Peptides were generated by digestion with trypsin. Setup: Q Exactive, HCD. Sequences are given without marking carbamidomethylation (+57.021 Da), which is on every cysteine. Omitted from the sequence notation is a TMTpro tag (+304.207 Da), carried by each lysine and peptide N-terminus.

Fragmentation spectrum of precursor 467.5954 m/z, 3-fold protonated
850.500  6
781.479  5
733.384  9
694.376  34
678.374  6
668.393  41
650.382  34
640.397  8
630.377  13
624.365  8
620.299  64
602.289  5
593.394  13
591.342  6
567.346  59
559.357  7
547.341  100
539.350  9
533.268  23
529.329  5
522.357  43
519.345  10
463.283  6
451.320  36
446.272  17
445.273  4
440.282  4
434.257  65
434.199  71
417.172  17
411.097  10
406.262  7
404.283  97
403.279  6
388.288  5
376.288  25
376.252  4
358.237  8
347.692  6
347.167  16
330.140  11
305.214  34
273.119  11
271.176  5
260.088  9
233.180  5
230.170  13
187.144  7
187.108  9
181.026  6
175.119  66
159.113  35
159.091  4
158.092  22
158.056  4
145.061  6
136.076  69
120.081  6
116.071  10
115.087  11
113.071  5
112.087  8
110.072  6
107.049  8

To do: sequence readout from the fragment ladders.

A neutral mass of 1399.764 Da follows from the precursor at m/z 467.5954 with charge 3+.

Here is the y series, read from the C-terminus and starting from water plus a proton (19.018):
y1 175.119: +156.101 = R
y3 347.167: +172.048 = maybe D + G; order not shown
y4 434.199: +87.032 = S
y5 533.268: +99.069 = V
y6 620.299: +87.031 = S
y7 733.384: +113.085 = L/I
Whole peptide (MH+) minus the last y ion: 667.39 = an unassigned stretch

The b series goes from the N-terminus, and its starting value is a proton (1.007):
b1 404.283: +403.276 = V with the terminal +304.21
b2 567.346: +163.063 = Y
b3 668.393: +101.047 = T
b4 781.479: +113.086 = L/I

These steps get as far as VYTLSVS(172.048 Da)R, leaving the gaps open. I and L are not distinguished.

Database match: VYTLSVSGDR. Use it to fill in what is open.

GD accounts for the 172.048 gap (calc. 172.048).
The peptide's calculated mass is 1399.763 Da.

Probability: 99%
Labelled peaks: 404.283 b1, 434.199 y4, 136.076 immonium Y, 175.119 y1, 620.299 y6, 567.346 b2, 668.393 b3, 159.113 internal SV-CO, 650.382 b3-H2O, 305.214 intact tag, 376.288 a1, 533.268 y5, 158.092 y1-NH3, 417.172 y4-NH3, 347.167 y3, 273.119 y2-NH3, 330.140 y3-NH3, 260.088 internal SGD, 187.108 internal SV, 539.350 a2, 733.384 y7, 640.397 a3, 112.087 immonium R-NH3, 145.061 internal SG, 850.500 b5-H2O, 602.289 y6-H2O, 781.479 b4